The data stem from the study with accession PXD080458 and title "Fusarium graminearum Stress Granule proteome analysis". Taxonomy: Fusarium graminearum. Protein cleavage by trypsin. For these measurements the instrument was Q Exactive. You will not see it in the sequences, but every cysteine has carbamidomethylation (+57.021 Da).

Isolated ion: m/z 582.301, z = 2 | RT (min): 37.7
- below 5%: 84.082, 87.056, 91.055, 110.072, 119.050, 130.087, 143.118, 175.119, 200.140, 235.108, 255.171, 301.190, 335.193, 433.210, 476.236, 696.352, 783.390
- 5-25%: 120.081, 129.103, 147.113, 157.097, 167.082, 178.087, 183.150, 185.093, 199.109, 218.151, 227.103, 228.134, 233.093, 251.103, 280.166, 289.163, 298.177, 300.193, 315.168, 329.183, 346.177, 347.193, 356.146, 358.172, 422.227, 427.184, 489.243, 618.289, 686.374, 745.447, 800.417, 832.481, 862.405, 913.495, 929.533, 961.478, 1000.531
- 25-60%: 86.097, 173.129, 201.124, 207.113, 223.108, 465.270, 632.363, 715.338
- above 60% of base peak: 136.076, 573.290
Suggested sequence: YSLNLPEEAK
Confidence: confident, 99%
Modifications: none
Cleavages seen: 9 of 9
Protein's organism: Gibberella zeae
Neutral mass: 1162.587 Da
Residues the ladder does not order: none
Annotated peaks:
136.076 → Imm-Y
573.290 → y5
86.097 → Imm-L/I
201.124 → y2-NH3
223.108 → a2
800.417 → y7
251.103 → b2
228.134 → internal LN
356.146 → internal PEE
686.374 → y6
913.495 → y8
427.184 → internal PEEA
1000.531 → y9
227.103 → internal PE
233.093 → b2-H2O
147.113 → y1
347.193 → y3
129.103 → y1-H2O
329.183 → y3-H2O
218.151 → y2
315.168 → internal SLN
346.177 → b3-H2O
199.109 → internal PE-CO
783.390 → y7-NH3
130.087 → y1-NH3
87.056 → Imm-N
476.236 → y4
200.140 → y2-H2O
84.082 → Imm-K-NH3
Probably mixed in: AYPSLPISSTK (2+, m/z 582.32): b2 235.108, y3 335.193, y4 422.227, y6 632.363, y7 745.447, y8 832.481, y9 929.533